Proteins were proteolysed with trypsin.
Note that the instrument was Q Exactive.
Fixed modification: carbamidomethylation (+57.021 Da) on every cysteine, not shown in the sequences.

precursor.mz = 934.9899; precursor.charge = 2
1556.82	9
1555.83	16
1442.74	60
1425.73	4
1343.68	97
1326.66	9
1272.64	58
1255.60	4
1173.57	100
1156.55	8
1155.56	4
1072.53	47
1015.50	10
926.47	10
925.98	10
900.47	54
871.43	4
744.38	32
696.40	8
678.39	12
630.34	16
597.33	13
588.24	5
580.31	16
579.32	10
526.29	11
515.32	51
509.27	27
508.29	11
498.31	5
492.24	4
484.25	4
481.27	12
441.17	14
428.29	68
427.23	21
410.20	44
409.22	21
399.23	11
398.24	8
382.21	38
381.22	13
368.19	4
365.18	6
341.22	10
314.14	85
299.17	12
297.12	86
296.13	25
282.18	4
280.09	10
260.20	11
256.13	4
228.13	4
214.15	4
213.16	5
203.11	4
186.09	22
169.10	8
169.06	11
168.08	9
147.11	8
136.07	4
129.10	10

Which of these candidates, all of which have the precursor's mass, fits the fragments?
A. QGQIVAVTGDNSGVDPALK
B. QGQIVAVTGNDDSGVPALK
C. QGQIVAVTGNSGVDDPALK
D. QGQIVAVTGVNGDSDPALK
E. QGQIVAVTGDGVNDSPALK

Best fit: E
In terms of matched b and y ions, the counts are 18 for A, 16 for B, 17 for C, 18 for D and 20 for E.

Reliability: high, 99%
Labelled peaks: y1-H2O at 129.10; y1 at 147.11; b2-H2O at 168.08; b2-NH3 at 169.06; int. PA at 169.10; b2 at 186.09; int. IV at 213.16; int. SPA at 256.13; y2 at 260.20; int. PAL at 282.18; b3-H2O at 296.13; b3-NH3 at 297.12; int. GQI at 299.17; b3 at 314.14; int. QIV at 341.22; int. GQIV at 398.24; a4 at 399.23; b4-H2O at 409.22; b4-NH3 at 410.20; b4 at 427.23; y4 at 428.29; a5 at 498.31; b5-H2O at 508.29; b5-NH3 at 509.27; y5 at 515.32; b5 at 526.29; b6-H2O at 579.32; b6-NH3 at 580.31; b6 at 597.33; y6 at 630.34; b7-H2O at 678.39; b7 at 696.40; y7 at 744.38; y9 at 900.47; p-H2O++ at 925.98; p-NH3++ at 926.47; y10 at 1015.50; y11 at 1072.53; y12-H2O at 1155.56; y12-NH3 at 1156.55; y12 at 1173.57; y13 at 1272.64; y14-NH3 at 1326.66; y14 at 1343.68; y15-NH3 at 1425.73; y15 at 1442.74; y16 at 1555.83